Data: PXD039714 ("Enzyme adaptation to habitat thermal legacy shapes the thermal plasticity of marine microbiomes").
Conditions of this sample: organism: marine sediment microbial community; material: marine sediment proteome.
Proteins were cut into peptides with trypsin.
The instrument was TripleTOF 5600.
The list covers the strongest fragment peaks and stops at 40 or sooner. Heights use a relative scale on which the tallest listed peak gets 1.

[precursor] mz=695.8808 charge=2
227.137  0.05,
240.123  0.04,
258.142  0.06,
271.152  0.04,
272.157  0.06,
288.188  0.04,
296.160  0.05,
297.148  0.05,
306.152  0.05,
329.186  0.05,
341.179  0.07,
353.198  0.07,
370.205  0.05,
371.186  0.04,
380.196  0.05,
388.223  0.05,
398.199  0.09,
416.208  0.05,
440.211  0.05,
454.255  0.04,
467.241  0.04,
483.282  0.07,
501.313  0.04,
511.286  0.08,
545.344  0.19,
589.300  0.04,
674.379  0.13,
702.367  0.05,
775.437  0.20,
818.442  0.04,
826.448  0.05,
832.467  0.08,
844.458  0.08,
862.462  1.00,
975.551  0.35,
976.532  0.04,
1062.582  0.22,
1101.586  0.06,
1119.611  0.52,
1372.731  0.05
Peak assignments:
545.344: y5
674.379: y6
775.437: y7
388.223: y7(2+)
862.462: y8
975.551: y9
1062.582: y10
1119.611: y11
272.157: b3
329.186: b4
416.208: b5
844.458: y8-H2O
1101.586: y11-H2O
398.199: b5-H2O
511.286: b6-H2O
Rank 1: TGIGSISTETGVLR
Confidence: strong, 95%
Modified residues: none
Chemical formula: C58H103N17O22
Theoretical neutral mass: 1389.7464 Da
Backbone bonds with an ion: 7 of 13
Observed mass: 1389.747 Da